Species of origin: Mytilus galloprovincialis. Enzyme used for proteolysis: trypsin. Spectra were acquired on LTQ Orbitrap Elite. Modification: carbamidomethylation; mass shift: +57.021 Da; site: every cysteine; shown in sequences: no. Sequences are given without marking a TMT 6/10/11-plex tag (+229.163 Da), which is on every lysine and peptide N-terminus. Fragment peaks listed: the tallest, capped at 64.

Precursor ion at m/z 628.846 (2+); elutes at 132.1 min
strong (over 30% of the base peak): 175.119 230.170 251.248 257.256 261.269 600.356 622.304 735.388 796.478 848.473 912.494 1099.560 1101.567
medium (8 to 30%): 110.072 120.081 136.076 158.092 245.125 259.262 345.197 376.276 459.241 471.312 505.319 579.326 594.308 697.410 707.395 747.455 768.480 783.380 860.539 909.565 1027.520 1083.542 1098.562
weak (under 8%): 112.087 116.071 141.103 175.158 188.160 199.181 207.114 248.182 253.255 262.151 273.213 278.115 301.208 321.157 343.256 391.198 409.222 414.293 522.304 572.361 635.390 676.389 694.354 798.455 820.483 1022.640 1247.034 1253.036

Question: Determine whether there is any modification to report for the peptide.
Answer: None to report.

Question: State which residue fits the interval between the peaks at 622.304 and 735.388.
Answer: The residue mass of leucine or isoleucine (L/I) is 113.084, which matches the gap of 113.084.

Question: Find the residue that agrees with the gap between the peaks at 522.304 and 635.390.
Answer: Between the peaks lies a gap of 113.086, matching leucine or isoleucine (L/I), for which the residue mass is 113.084.

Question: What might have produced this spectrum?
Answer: DNYLLFSR
Estimated confidence: confident, 99%

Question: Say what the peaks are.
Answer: y1 +R = 175.119; y2 +S = 262.151; y3 +F = 409.222; y4 +L = 522.304; y5 +L = 635.390; y6 +Y = 798.455; y7 +N = 912.494; b1 +D = 345.197; b2 +N = 459.241; b3 +Y = 622.304; b4 +L = 735.388; b5 +L = 848.473; y1-NH3 = 158.092; y2-NH3 = 245.125; a3 = 594.308; a4 = 707.395; a5 = 820.483; int. NYL = 391.198; imm. R-NH3 = 112.087; imm. F = 120.081; imm. Y = 136.076; cleaved tag = 230.170

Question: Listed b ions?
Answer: b1, b2, b3, b4 and b5.

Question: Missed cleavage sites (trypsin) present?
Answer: None present.

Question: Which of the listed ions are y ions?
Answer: y1, y2, y3, y4, y5, y6 and y7.

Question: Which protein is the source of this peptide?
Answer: Nidogen (Entactin) (MGAL_10B075923, A0A8B6DPC7), residues 357 to 364.